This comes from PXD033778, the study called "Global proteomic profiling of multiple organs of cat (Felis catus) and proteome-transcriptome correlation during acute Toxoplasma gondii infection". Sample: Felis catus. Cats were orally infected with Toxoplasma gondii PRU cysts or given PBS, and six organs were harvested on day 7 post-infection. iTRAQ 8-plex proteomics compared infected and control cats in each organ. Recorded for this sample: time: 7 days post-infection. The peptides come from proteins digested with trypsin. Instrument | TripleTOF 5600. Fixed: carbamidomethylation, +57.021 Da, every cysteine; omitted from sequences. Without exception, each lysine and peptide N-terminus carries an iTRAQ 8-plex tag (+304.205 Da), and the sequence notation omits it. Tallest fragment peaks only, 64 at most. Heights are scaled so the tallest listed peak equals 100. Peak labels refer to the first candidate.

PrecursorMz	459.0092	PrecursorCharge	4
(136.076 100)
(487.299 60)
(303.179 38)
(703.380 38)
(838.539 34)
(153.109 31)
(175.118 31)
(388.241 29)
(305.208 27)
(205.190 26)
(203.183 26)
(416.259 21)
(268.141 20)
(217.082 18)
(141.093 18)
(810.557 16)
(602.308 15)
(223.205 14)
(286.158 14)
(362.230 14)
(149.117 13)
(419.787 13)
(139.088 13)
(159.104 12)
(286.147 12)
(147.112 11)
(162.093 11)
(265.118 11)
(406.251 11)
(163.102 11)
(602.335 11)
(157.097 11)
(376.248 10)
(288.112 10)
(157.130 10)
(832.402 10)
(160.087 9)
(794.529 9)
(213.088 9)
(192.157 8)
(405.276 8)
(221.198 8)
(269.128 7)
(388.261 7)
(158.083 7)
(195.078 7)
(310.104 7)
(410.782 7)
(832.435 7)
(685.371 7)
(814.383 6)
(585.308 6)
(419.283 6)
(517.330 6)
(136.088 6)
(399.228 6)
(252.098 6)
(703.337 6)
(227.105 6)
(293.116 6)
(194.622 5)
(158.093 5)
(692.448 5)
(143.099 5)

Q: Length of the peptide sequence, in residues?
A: 10 residues.

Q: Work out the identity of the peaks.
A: 175.12 is y1 | 303.18 is y2 | 416.26 is y3 | 487.30 is y4 | 602.34 is y5 | 703.38 is y6 | 832.40 is y7 | 419.79 is b2^2 | 158.09 is y1-NH3 | 286.15 is y2-NH3 | 399.23 is y3-NH3 | 585.31 is y5-NH3 | 685.37 is y6-H2O | 410.78 is b2-H2O^2 | 810.56 is a2 | 136.08 is immonium Y

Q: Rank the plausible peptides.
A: TKYETDAIQR (firm)

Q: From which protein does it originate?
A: Myosin heavy chain 13 (LOC101083886, A0ABI8A941), residues 1444 to 1453 (other genes whose proteins hold it: 5).

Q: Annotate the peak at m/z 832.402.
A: m/z 832.402 is labelled y7, which refers to the last 7 residues (ETDAIQR), charge 1+.

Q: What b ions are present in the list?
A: b2.

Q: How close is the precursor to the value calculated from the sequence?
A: -9.6 ppm, based on a calculated m/z of 459.0136.